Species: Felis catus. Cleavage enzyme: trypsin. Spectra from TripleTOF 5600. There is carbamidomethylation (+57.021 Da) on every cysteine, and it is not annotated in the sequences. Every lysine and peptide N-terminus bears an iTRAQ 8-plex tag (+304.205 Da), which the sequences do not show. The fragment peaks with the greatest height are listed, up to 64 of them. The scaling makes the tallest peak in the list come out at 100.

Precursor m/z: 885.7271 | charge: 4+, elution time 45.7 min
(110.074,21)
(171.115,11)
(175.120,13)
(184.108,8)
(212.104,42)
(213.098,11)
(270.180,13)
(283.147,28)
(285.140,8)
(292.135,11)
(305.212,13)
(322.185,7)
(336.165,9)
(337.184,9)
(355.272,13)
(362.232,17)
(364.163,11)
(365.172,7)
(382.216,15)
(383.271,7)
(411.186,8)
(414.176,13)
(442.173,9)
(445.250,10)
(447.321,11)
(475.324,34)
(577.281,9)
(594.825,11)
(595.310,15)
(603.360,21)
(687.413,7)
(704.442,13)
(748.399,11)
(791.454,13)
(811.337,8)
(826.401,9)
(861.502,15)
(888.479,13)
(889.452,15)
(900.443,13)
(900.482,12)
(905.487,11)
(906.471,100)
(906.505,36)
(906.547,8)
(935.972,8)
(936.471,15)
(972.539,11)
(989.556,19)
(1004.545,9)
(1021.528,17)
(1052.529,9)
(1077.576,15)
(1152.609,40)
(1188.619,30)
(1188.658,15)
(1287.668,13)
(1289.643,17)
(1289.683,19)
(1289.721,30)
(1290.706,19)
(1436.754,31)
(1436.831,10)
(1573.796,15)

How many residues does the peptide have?
29 residues in total.

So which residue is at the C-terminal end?
Arginine (R).

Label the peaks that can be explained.
175.120 = y1, 322.185 = y2, 748.399 = y6, 861.502 = y7, 989.556 = y8, 1152.609 = y9, 1289.683 = y10, 1436.754 = y11, 1573.796 = y12, 900.443 = y14²⁺, 935.972 = y15²⁺, 1077.576 = y18²⁺, 362.232 = b1, 475.324 = b2, 791.454 = b5, 906.471 = b6, 1188.619 = b9, 1287.668 = b10, 972.539 = y8-NH3, 888.479 = b6-H2O, 889.452 = b6-NH3, 447.321 = a2, 184.108 = internal PN-CO, 212.104 = internal PN, 270.180 = internal AVV, 364.163 = internal PEH, 414.176 = internal EHF, 110.074 = immonium H, 305.212 = tag ion, 936.471 = y15²⁺ iso1

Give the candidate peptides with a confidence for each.
GIQTSDPNAVVIGLAPEHFHYQILNQAFR (prob. 99%)

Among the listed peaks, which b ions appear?
b1, b2, b5, b6, b9 and b10.

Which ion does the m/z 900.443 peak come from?
The peak at m/z 900.443 is the ion y14²⁺, which here means the last 14 residues (PEHFHYQILNQAFR), charge 2+.

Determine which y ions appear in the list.
y1, y2, y6, y7, y8, y9, y10, y11, y12, y14, y15 and y18.